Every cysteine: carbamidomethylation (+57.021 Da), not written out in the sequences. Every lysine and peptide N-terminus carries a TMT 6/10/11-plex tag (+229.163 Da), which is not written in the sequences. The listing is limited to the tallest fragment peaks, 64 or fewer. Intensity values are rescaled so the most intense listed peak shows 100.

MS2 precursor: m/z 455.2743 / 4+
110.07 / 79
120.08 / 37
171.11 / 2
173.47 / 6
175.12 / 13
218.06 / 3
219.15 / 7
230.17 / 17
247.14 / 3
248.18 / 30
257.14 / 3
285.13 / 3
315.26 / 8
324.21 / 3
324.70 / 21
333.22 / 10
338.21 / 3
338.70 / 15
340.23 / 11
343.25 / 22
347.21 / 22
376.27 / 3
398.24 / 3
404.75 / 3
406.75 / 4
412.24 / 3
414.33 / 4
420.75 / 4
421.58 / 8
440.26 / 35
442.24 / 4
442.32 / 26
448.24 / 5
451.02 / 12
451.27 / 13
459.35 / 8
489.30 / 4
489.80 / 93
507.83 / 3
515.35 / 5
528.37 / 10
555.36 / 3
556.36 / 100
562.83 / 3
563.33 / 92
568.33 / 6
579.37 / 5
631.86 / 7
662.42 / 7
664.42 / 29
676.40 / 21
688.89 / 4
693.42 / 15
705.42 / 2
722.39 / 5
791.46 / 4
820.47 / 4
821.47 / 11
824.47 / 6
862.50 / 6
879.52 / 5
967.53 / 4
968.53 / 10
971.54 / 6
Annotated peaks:
- 175.12: y1
- 340.23: y3^2
- 404.75: y4^2
- 879.52: y5
- 440.26: y5^2
- 489.80: y6^2
- 563.33: y7^2
- 631.86: y8^2
- 421.58: y8^3
- 688.89: y9^2
- 343.25: b1
- 442.32: b2
- 556.36: b3
- 693.42: b4
- 347.21: b4^2
- 420.75: b5^2
- 515.35: y2-17
- 662.42: y3-17
- 791.46: y4-17
- 862.50: y5-17
- 676.40: b4-17
- 338.21: b4-18^2
- 338.70: b4-17^2
- 412.24: b5-17^2
- 315.26: a1
- 414.33: a2
- 528.37: a3
- 451.02: p-17^4
- 171.11: int. VA
- 219.15: int. FV-28
- 247.14: int. FV
- 257.14: int. HF-28
- 285.13: int. HF
- 110.07: imm. H
- 120.08: imm. F
- 230.17: tag ion
- 451.27: p-17^4 isotope
Peptide call: LVNHFVAEFKR (confidence 99%)
Calculated monoisotopic mass: 1817.0718 Da; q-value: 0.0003; Observed mass: 1817.068 Da; Order not shown by the fragments: F9-K10

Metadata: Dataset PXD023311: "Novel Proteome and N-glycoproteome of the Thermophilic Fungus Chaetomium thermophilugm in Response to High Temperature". The sample analysed here came from Thermochaetoides thermophila. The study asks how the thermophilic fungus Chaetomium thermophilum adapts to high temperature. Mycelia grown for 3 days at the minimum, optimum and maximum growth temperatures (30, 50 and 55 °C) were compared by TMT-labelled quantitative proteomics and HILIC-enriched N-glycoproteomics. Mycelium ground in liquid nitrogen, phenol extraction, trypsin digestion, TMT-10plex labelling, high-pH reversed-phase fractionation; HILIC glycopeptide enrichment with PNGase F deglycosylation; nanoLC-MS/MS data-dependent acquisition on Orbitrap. Sample details: strain: CGMCC 3.17990; material: mycelium; medium: CCM medium; time: 3 days growth; temperature: 30, 50 and 55 °C mixed in one TMT set; fraction: 17. Digestion of the proteins employed trypsin. Instrument: Q Exactive Plus; fragmentation: HCD.